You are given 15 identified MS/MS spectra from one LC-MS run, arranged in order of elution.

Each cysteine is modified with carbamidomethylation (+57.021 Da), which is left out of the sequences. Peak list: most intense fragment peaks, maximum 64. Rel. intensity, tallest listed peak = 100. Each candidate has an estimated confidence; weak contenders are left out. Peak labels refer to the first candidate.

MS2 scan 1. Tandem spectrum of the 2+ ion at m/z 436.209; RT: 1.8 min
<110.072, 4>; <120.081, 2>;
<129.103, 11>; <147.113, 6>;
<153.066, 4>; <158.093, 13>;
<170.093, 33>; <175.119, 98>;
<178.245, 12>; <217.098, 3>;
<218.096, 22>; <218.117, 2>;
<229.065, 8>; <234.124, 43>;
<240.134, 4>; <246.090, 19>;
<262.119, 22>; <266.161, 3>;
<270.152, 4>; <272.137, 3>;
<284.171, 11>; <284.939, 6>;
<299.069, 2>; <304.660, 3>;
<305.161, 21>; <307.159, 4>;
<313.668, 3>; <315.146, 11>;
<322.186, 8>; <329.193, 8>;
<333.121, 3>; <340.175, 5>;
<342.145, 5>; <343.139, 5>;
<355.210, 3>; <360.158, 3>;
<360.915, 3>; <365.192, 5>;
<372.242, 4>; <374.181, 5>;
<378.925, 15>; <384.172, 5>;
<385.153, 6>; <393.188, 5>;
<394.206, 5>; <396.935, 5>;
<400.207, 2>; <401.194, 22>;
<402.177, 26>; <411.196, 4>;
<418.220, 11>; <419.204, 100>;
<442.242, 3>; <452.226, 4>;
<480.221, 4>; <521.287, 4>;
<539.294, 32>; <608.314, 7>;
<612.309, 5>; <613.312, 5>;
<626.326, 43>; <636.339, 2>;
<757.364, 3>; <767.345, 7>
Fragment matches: 147.113 y1 +K, 284.171 y2 +H, 355.210 y3 +A, 442.242 y4 +S, 539.294 y5 +P, 270.152 y5²⁺, 626.326 y6 +S, 313.668 y6²⁺, 757.364 y7 +M, 246.090 b2 +NM, 333.121 b3 +S, 129.103 y1-H2O, 266.161 y2-H2O, 521.287 y5-H2O, 608.314 y6-H2O, 304.660 y6-H2O²⁺, 229.065 b2-NH3, 218.096 a2, 393.188 int PSAH, 110.072 immonium H
Likeliest peptide: NMSPSAHK
How sure: confident
Other contenders: nothing close
Theoretical neutral mass: 870.4018 Da | Backbone bonds with an ion: 7 of 7 | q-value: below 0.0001 | Neutral mass: 870.403 Da

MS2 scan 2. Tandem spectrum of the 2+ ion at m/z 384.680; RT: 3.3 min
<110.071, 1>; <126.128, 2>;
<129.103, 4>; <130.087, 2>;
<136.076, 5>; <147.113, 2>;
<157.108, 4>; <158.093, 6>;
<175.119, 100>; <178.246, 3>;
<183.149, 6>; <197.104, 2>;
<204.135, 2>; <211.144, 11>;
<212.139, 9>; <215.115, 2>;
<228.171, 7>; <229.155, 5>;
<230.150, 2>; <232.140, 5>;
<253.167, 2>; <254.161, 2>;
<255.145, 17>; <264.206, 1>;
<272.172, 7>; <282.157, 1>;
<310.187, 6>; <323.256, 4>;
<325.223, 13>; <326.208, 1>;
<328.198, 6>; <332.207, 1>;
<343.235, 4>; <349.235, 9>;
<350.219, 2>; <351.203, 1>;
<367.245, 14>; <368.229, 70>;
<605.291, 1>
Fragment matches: 147.113 y1 +K, 204.135 y2 +G, 605.291 y6, 129.103 y1-H2O, 130.087 y1-NH3, 136.076 immonium Y
Likeliest peptide: YDNATGK
How sure: probable
Other contenders: nothing close
Theoretical neutral mass: 767.3450 Da | Backbone bonds with an ion: 3 of 6 | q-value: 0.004 | Neutral mass: 767.345 Da

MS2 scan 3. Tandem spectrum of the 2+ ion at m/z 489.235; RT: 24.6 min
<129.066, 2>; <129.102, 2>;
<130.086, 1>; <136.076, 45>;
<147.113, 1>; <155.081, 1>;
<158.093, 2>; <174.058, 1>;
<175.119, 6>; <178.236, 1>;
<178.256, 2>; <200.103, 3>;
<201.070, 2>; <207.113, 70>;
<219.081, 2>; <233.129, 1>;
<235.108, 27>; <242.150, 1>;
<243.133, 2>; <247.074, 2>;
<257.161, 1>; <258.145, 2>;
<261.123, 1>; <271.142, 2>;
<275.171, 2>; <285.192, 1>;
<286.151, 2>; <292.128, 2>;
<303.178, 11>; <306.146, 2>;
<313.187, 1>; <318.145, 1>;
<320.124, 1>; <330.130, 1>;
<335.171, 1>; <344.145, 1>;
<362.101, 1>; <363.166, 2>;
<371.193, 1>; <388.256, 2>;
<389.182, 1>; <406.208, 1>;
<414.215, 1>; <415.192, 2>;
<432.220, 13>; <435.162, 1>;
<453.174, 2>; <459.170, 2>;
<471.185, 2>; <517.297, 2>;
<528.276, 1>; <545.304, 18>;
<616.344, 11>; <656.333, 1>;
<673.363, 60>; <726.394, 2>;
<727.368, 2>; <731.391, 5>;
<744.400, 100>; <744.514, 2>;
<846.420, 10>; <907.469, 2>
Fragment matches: 147.113 y1 +K, 275.171 y2 +Q, 388.256 y3 +L, 517.297 y4 +E, 731.391 y6 +DV, 846.420 y7 +D, 247.074 b2 +MD, 362.101 b3 +D, 129.102 y1-H2O, 130.086 y1-NH3, 257.161 y2-H2O, 258.145 y2-NH3, 219.081 a2
Likeliest peptide: MDDVELQK
How sure: probable
Other contenders: nothing close
Theoretical neutral mass: 976.4535 Da | Backbone bonds with an ion: 7 of 7 | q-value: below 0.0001 | Neutral mass: 976.455 Da
Likely interfering peptide: AYAGALEGAR (2+, m/z 489.75): 175.119 y1, 235.108 b2, 303.178 y3, 306.146 b3, 363.166 b4, 432.220 y4, 545.304 y5, 616.344 y6, 673.363 y7, 744.400 y8

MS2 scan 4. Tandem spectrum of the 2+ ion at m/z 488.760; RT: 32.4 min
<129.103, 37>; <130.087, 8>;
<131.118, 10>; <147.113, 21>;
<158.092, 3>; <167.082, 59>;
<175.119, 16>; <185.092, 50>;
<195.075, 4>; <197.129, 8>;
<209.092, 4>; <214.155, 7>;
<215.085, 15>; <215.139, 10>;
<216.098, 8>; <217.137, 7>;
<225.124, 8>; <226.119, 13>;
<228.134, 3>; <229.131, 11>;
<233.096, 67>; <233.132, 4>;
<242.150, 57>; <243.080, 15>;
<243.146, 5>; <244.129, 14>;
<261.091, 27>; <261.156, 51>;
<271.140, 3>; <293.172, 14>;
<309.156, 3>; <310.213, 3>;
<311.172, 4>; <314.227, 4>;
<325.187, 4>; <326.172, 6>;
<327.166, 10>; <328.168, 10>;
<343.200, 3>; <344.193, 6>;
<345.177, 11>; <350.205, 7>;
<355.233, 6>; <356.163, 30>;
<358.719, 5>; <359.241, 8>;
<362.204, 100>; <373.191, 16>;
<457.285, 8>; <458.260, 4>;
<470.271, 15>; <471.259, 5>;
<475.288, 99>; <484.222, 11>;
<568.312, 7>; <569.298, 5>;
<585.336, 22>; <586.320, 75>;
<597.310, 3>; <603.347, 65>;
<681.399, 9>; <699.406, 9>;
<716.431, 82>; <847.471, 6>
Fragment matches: 147.113 y1 +K, 261.156 y2 +N, 362.204 y3 +T, 475.288 y4 +I, 603.347 y5 +Q, 716.431 y6 +L, 358.719 y6²⁺, 847.471 y7 +M, 261.091 b2 +EM, 129.103 y1-H2O, 130.087 y1-NH3, 243.146 y2-H2O, 244.129 y2-NH3, 344.193 y3-H2O, 345.177 y3-NH3, 458.260 y4-NH3, 585.336 y5-H2O, 586.320 y5-NH3, 293.172 y5-H2O²⁺, 699.406 y6-NH3, 350.205 y6-NH3²⁺, 243.080 b2-H2O, 356.163 b3-H2O, 484.222 b4-H2O, 597.310 b5-H2O, 233.096 a2, 197.129 int IT-H2O, 214.155 int LQ-CO, 215.139 int IT, 216.098 int TN, 242.150 int LQ, 325.187 int QIT-H2O, 343.200 int QIT, 355.233 int LQI, 373.191 int MLQ
Likeliest peptide: EMLQITNK
How sure: confident
Other contenders: nothing close
Theoretical neutral mass: 975.5059 Da | Backbone bonds with an ion: 7 of 7 | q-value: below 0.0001 | Neutral mass: 975.505 Da

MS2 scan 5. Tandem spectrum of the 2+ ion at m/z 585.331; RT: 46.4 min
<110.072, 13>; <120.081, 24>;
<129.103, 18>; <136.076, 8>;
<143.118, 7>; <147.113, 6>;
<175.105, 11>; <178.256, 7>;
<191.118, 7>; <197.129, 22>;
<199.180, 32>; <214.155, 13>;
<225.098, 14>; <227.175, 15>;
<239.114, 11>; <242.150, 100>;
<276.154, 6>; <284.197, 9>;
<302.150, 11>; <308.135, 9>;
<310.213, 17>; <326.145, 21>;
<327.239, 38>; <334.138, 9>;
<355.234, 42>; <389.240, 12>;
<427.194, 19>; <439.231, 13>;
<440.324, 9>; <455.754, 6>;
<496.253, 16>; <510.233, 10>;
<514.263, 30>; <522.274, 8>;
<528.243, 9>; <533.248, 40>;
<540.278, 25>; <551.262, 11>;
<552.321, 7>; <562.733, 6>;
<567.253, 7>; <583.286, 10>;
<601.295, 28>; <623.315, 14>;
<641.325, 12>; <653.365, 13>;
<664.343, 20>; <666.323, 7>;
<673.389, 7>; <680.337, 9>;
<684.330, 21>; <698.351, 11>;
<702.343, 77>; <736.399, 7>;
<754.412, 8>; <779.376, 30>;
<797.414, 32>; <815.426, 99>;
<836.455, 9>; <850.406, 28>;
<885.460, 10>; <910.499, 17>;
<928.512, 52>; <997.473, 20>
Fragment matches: 276.154 y3 +TGV, 514.263 y5 +HT, 601.295 y6 +S, 702.343 y7 +T, 815.426 y8 +L, 928.512 y9 +I, 242.150 b3 +AGI, 355.234 b4 +I, 496.253 y5-H2O, 583.286 y6-H2O, 684.330 y7-H2O, 797.414 y8-H2O, 910.499 y9-H2O, 455.754 y9-H2O²⁺, 214.155 a3, 327.239 a4, 199.180 int II-CO, 225.098 int SH, 227.175 int II, 239.114 int HT, 284.197 int GII, 308.135 int TSH-H2O, 326.145 int TSH, 427.194 int TSHT, 439.231 int LTSH, 110.072 immonium H
Likeliest peptide: AGIILTSHTTGV
How sure: confident
Other contenders: nothing close
Theoretical neutral mass: 1168.6452 Da | Backbone bonds with an ion: 6 of 11 | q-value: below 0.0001 | Neutral mass: 1168.647 Da

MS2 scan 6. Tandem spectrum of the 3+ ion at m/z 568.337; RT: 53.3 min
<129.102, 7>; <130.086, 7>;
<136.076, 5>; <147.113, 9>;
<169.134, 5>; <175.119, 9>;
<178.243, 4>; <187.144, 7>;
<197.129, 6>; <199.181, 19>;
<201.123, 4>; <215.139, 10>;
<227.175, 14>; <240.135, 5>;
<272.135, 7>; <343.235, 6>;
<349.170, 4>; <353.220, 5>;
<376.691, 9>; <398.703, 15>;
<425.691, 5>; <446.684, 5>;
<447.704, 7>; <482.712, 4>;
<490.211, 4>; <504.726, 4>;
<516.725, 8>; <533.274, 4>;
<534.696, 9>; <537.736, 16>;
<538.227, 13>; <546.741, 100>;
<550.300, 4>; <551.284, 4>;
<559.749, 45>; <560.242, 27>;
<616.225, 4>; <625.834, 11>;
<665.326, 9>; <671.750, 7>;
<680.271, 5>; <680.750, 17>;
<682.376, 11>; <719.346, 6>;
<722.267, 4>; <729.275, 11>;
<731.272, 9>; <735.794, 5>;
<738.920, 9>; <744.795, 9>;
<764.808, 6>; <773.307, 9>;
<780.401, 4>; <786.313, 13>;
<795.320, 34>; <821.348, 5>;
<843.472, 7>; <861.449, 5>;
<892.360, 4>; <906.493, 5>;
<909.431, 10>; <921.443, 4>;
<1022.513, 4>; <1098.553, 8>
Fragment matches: 147.113 y1 +K, 843.472 y9, 625.834 y14²⁺, 682.376 y15²⁺ +L, 738.920 y16²⁺ +I, 227.175 b2 +IL, 129.102 y1-H2O, 130.086 y1-NH3, 201.123 y2-NH3, 199.181 a2
Likeliest peptide: ILILGGGHVGQQVAAAAK
How sure: probable
Other contenders: nothing close
Theoretical neutral mass: 1701.9890 Da | Backbone bonds with an ion: 5 of 17 | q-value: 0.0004 | Neutral mass: 1701.989 Da

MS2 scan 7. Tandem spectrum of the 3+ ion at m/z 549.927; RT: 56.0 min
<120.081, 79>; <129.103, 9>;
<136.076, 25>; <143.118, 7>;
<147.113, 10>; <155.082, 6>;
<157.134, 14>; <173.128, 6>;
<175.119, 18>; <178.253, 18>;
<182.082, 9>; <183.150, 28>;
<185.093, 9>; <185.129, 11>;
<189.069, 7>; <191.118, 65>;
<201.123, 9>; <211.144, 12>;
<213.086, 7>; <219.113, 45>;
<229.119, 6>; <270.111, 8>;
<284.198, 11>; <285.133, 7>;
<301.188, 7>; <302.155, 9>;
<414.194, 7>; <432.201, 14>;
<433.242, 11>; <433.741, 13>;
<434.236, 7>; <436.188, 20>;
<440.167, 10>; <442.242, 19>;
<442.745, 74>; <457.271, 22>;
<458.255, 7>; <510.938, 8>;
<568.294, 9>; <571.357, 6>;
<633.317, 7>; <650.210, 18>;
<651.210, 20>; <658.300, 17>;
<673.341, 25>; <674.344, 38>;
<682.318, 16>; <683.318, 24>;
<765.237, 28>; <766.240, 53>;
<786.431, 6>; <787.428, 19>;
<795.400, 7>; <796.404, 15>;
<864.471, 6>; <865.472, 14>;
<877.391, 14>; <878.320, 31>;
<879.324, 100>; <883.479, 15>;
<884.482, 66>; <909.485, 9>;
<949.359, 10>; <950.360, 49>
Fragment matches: 147.113 y1 +K, 633.317 y6, 877.391 y8 +DE, 682.318 y12²⁺, 285.133 b2 +HF, 432.201 b3 +F, 658.300 b5 +PE, 129.103 y1-H2O, 414.194 b3-H2O, 120.081 immonium F
Likeliest peptide: HFFPELDENTAAEK
How sure: probable
Other contenders: nothing close
Theoretical neutral mass: 1646.7577 Da | Backbone bonds with an ion: 6 of 13 | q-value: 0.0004 | Neutral mass: 1646.759 Da

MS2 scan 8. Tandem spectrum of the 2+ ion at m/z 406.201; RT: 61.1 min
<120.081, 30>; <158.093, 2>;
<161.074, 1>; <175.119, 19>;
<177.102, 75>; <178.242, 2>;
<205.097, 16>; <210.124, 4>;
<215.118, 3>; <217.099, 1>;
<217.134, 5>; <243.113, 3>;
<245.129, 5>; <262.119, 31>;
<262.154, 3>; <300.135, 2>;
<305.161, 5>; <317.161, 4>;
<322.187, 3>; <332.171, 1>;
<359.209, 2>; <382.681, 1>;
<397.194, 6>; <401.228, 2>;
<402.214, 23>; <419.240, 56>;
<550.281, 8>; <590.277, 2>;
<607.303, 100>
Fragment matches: 175.119 y1 +R, 322.187 y2 +F, 419.240 y3 +P, 550.281 y4 +M, 607.303 y5 +G, 205.097 b2 +GF, 262.119 b3 +G, 158.093 y1-NH3, 305.161 y2-NH3, 401.228 y3-H2O, 402.214 y3-NH3, 590.277 y5-NH3, 177.102 a2, 397.194 prec-H2O²⁺, 217.134 int PF-CO, 245.129 int PF, 120.081 immonium F
Likeliest peptide: GFGMPFR
How sure: confident
Other contenders: nothing close
Theoretical neutral mass: 810.3847 Da | Backbone bonds with an ion: 5 of 6 | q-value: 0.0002 | Neutral mass: 810.387 Da

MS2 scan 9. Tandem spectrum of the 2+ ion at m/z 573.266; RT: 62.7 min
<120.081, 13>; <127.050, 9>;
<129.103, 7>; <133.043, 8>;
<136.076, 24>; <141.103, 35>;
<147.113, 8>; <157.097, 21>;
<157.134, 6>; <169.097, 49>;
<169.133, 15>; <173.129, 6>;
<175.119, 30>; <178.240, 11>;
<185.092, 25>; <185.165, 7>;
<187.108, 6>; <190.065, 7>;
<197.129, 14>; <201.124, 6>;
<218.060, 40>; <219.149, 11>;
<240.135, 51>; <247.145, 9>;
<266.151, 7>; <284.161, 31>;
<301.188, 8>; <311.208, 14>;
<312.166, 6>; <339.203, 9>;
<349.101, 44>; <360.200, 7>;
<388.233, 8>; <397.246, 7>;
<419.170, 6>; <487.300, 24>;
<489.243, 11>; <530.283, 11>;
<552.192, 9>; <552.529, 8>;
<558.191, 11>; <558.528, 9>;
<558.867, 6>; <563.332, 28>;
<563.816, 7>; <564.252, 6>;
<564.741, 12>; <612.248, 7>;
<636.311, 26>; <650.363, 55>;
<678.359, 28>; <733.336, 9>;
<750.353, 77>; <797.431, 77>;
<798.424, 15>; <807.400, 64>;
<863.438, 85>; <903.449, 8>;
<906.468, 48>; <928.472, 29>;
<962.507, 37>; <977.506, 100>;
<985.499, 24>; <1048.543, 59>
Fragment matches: 175.119 y1 +R, 388.233 y3 +NV, 487.300 y4 +V, 650.363 y5 +Y, 797.431 y6 +F, 928.472 y7 +M, 985.499 y8 +G, 218.060 b2 +CG, 349.101 b3 +M, 133.043 a1, 190.065 a2, 120.081 immonium F, 136.076 immonium Y
Likeliest peptide: CGMFYVNVR
How sure: confident
Other contenders: nothing close
Theoretical neutral mass: 1144.5158 Da | Backbone bonds with an ion: 7 of 8 | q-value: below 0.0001 | Neutral mass: 1144.517 Da

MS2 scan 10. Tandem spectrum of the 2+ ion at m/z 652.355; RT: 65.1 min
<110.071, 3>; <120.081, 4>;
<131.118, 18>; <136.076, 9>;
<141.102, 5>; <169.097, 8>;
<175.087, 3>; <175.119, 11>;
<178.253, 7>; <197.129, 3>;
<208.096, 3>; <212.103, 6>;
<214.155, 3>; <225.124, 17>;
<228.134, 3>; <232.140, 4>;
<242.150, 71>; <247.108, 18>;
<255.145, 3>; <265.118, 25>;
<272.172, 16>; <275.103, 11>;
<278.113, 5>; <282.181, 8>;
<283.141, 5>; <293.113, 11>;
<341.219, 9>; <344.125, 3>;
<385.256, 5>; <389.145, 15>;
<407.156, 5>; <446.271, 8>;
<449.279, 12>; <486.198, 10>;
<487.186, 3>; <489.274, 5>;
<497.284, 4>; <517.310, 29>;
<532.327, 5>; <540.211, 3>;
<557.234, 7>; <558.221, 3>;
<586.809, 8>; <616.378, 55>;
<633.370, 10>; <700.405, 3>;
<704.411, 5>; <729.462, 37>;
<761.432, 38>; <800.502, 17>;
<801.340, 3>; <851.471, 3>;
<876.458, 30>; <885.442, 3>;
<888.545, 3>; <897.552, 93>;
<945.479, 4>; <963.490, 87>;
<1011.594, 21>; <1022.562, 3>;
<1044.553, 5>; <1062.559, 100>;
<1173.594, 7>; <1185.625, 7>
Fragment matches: 175.119 y1 +R, 272.172 y2 +P, 385.256 y3 +I, 532.327 y4 +F, 633.370 y5 +T, 704.411 y6 +A, 761.432 y7 +G, 876.458 y8 +D, 963.490 y9 +S, 1062.559 y10 +V, 242.150 b2 +LQ, 341.219 b3 +V, 255.145 y2-NH3, 945.479 y9-H2O, 1044.553 y10-H2O, 1173.594 y11-NH3, 586.809 y11-H2O²⁺, 225.124 b2-NH3, 214.155 a2, 228.134 int QV, 120.081 immonium F
Likeliest peptide: LQVSDGATFIPR
How sure: confident
Other contenders: nothing close
Theoretical neutral mass: 1302.6932 Da | Backbone bonds with an ion: 10 of 11 | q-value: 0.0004 | Neutral mass: 1302.695 Da

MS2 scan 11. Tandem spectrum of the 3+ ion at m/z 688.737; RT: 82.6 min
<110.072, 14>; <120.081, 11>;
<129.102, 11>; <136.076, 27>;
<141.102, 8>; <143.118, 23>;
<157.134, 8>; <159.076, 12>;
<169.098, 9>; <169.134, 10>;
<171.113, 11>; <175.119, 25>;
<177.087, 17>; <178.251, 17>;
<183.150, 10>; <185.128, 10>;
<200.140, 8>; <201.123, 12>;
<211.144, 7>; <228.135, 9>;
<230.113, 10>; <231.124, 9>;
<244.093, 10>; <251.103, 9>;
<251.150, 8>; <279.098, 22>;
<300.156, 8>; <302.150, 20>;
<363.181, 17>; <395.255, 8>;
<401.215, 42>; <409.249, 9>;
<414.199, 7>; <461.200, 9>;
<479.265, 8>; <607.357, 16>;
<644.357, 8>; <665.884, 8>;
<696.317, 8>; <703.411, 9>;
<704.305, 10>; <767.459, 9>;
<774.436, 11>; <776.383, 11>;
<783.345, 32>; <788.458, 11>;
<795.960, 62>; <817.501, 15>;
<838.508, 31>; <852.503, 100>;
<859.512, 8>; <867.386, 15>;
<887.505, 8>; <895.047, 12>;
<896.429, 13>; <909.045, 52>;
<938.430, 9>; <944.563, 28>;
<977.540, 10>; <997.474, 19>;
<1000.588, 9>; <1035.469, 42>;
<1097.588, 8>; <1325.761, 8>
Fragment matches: 177.087 y2 +AS, 607.357 b5, 817.501 b7 +PL, 409.249 b7²⁺, 795.960 b14²⁺, 852.503 b15²⁺ +L, 909.045 b16²⁺ +L, 944.563 b17²⁺ +A, 159.076 y2-H2O, 230.113 y3-H2O, 479.265 int HLID, 110.072 immonium H
Likeliest peptide: KHLIDPLPLLHQQGLLAAS
How sure: probable
Other contenders: nothing close
Theoretical neutral mass: 2063.1891 Da | Backbone bonds with an ion: 6 of 18 | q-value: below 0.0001 | Neutral mass: 2063.189 Da

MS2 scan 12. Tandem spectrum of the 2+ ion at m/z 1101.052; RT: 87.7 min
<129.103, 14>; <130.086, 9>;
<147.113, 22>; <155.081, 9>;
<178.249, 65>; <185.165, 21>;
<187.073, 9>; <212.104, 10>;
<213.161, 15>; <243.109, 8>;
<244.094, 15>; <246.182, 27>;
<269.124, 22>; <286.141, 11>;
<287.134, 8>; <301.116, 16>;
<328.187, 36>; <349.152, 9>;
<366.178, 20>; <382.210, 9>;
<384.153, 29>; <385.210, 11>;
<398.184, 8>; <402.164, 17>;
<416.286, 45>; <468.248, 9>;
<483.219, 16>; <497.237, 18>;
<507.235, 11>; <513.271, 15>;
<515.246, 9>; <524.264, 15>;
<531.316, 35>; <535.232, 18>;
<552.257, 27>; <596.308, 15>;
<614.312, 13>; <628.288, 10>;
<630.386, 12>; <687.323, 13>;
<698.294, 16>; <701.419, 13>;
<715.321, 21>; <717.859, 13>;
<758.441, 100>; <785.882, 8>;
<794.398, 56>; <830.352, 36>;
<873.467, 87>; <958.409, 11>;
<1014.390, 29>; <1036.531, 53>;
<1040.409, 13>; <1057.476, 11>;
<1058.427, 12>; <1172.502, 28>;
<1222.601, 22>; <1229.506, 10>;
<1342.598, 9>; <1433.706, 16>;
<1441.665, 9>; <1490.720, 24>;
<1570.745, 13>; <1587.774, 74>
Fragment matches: 147.113 y1 +K, 246.182 y2 +V, 416.286 y4 +GL, 531.316 y5 +D, 630.386 y6 +V, 701.419 y7 +A, 758.441 y8 +G, 873.467 y9 +D, 1036.531 y10 +Y, 1222.601 y11 +W, 1433.706 y13 +PN, 1490.720 y14 +G, 1587.774 y15 +P, 794.398 y15²⁺, 213.161 b2 +IV, 328.187 b3 +D, 513.271 b6 +AGG, 614.312 b7 +T, 129.103 y1-H2O, 130.086 y1-NH3, 1570.745 y15-NH3, 785.882 y15-NH3²⁺, 596.308 b7-H2O, 185.165 a2, 155.081 int PG, 187.073 int DA, 212.104 int PN, 244.094 int DAG, 269.124 int GPN, 286.141 int VDA, 287.134 int AGGT, 301.116 int DAGG, 366.178 int PGPN, 385.210 int VDGL, 398.184 int PNW, 552.257 int PGPNW, 715.321 int PGPNWY
Likeliest peptide: IVDAGGTPGPNWYDGAVDGLVK
How sure: confident
Other contenders: nothing close
Theoretical neutral mass: 2200.0800 Da | Backbone bonds with an ion: 16 of 21 | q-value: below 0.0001 | Neutral mass: 2200.089 Da

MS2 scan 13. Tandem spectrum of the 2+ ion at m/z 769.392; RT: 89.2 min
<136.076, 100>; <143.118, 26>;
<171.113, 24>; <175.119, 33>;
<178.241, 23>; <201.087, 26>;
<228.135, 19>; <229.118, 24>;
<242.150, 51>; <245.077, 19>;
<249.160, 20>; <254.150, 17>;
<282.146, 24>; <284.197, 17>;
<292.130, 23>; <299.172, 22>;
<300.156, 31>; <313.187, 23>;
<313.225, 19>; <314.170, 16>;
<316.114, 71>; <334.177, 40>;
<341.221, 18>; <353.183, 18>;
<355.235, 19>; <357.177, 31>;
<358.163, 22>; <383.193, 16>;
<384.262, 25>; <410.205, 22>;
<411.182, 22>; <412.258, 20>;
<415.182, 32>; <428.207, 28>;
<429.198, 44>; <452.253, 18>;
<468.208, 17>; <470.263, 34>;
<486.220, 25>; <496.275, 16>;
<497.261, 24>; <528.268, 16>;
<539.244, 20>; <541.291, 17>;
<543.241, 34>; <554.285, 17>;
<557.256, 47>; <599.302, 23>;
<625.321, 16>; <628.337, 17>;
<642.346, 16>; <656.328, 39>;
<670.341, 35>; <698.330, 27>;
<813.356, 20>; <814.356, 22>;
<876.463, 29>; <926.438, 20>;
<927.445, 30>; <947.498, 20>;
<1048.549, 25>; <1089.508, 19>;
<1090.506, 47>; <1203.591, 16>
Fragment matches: 175.119 y1 +R, 876.463 y8, 947.498 y9 +A, 1048.549 y10 +T
Likeliest peptide: SGITMTAGLLTGMER
How sure: probable
Other contenders: nothing close
Theoretical neutral mass: 1536.7640 Da | Backbone bonds with an ion: 4 of 14 | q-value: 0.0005 | Neutral mass: 1536.769 Da
Likely interfering peptide: LGYLYIDTGAMYR (2+, m/z 768.38): 171.113 b2, 334.177 b3, 698.330 y6, 813.356 y7, 926.438 y8, 1089.508 y9

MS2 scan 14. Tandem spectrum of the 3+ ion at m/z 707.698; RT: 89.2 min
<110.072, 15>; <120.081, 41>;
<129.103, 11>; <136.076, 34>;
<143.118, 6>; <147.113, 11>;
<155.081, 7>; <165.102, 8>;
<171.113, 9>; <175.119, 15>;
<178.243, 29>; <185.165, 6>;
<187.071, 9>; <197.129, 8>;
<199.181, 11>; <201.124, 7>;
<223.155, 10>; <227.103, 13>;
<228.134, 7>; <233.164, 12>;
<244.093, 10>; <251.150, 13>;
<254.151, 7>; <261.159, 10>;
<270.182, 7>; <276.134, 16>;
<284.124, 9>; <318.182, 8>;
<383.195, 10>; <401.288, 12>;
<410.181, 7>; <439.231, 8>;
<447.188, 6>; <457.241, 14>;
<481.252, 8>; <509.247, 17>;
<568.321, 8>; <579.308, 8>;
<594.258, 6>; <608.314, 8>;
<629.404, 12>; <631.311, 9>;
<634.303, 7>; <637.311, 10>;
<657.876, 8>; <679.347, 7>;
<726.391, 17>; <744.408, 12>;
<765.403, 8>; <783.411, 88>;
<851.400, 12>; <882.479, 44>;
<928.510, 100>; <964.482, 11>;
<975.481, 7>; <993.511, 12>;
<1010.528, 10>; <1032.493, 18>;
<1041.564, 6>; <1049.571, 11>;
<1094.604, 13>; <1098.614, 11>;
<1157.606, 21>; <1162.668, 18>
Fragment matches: 147.113 y1 +K, 568.321 y5, 726.391 y7 +GT, 783.411 y8 +G, 882.479 y9 +V, 1157.606 y11 +FQ, 579.308 y11²⁺, 447.188 b4, 851.400 b8, 964.482 b9 +I, 129.103 y1-H2O, 765.403 y8-H2O, 993.511 y10-NH3, 284.124 int GPE, 318.182 int IGF, 631.311 int PESIGF, 110.072 immonium H, 120.081 immonium F, 136.076 immonium Y
Likeliest peptide: YGPESIGFIFQVGGTGHVQK
How sure: probable
Other contenders: nothing close
Theoretical neutral mass: 2120.0691 Da | Backbone bonds with an ion: 8 of 19 | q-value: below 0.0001 | Neutral mass: 2120.072 Da

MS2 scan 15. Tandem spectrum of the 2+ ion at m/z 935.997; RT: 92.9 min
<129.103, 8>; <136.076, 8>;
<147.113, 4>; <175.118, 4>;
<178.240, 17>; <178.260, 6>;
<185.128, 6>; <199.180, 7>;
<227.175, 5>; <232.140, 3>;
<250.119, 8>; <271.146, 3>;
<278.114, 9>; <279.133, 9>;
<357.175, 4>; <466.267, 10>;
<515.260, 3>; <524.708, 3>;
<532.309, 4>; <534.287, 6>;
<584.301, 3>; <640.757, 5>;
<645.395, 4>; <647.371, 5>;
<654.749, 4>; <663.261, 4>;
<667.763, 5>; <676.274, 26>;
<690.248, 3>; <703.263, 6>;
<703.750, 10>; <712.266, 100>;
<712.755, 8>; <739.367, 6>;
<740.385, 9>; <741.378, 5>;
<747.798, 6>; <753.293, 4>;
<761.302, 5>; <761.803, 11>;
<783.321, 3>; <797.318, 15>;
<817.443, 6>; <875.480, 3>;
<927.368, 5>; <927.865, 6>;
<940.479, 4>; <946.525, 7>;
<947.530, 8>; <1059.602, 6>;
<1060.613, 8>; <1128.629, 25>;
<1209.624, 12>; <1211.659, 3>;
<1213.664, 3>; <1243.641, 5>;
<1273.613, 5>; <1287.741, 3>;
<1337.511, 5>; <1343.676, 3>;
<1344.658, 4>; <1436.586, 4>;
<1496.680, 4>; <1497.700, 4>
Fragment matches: 147.113 y1 +K, 532.309 y6, 645.395 y7 +I, 817.443 y9 +GD, 1128.629 y12 +PTI, 1243.641 y13 +D, 185.128 b2 +IA, 515.260 b5 +MAQ, 129.103 y1-H2O
Likeliest peptide: IAMAQLDPTIGDIGGSLAK
How sure: probable
Other contenders: nothing close
Theoretical neutral mass: 1869.9870 Da | Backbone bonds with an ion: 8 of 18 | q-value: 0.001 | Neutral mass: 1869.979 Da

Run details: The origin of the sample is Moorella thermoacetica ATCC 39073. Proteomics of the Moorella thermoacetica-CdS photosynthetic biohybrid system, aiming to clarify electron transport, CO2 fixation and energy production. Experimental condition: strain: ATCC 39073. Digestion of the proteins employed trypsin. Measured on Orbitrap Fusion Lumos (HCD).